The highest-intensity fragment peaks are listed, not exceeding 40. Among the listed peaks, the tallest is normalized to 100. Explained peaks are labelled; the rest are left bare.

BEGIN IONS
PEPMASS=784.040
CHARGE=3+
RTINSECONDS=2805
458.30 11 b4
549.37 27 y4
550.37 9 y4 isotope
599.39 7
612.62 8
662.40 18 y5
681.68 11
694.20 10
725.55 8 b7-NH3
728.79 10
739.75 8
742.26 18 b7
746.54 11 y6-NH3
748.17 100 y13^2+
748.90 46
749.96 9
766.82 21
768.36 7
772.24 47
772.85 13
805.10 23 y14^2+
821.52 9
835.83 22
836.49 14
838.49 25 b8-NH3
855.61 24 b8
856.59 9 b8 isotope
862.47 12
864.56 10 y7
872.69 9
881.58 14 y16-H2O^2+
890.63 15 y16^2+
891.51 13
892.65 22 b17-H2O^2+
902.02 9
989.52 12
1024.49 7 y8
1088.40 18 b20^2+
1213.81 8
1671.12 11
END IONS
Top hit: SLEQLGNLPDASTC[Carbamidomethyl]TTLDC[Carbamidomethyl]VR
Confidence: 90%
Intensity explained: 54%
Bonds covered: 9 of 20
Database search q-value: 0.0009
Protein match: Chorismate mutase, putative (ACA1_069820, L8HDT6)
Position in protein: 76-96
Neutral mass: 2349.098 Da
Order not fixed by the main ion series: S1-Q4, G6-N7, P9-T13, D18-V20

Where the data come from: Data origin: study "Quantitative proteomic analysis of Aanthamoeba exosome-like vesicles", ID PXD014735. organism=Acanthamoeba castellanii. Recorded for this sample: strain: ATCC 30010; material: extracellular vesicles from culture supernatant; medium: PYG medium (proteose peptone yeast extract glucose); extract: exosome-like vesicle protein, trypsin digest, desalted. Protease for the digest: trypsin. The mass spectrometer used was LTQ Orbitrap, with CID as the fragmentation method. Fragments were measured at unit resolution, so match them within 0.5 m/z.